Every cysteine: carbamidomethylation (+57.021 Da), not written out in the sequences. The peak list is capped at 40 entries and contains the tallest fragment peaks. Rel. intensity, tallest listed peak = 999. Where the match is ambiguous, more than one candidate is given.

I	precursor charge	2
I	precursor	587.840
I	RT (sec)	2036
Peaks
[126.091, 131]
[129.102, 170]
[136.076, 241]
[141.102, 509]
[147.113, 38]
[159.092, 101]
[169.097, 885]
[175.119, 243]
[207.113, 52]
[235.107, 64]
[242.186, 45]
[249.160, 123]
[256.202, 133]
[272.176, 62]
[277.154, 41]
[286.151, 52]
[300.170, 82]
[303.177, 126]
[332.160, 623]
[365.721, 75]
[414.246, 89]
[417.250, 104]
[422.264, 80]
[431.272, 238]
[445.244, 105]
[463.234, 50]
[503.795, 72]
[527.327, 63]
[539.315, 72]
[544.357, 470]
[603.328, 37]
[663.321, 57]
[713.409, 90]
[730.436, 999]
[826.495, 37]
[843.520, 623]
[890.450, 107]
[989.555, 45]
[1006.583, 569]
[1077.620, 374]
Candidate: PAYLWLKQR
Estimated probability: 99%
Next best: none
Molecular formula: C57H87N15O12
Explained intensity: 92%
Cleavages seen: 8 of 8
Observed mass: 1173.665 Da
Stretches of unproven order: none
Interpreted peaks: imm(Y) 136.076; a2 141.102; imm(W) 159.092; b2 169.097; y1 175.119; int AY-CO 207.113; int AY 235.107; int LK 242.186; int YL-CO 249.160; int LW-CO 272.176; int YL 277.154; y2-NH3 286.151; int LW 300.170; y2 303.177; b3 332.160; y5++ 365.721; y3-NH3 414.246; a4 417.250; y6++ 422.264; y3 431.272; b4 445.244; int YLW 463.234; y7++ 503.795; y4-NH3 527.327; y8++ 539.315; y4 544.357; y5-NH3 713.409; y5 730.436; y6-NH3 826.495; y6 843.520; y7-NH3 989.555; y7 1006.583; y8 1077.620

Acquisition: Experimental condition: run type: standard. Tandem mass spectra were obtained by HCD. Source: synthetic peptides.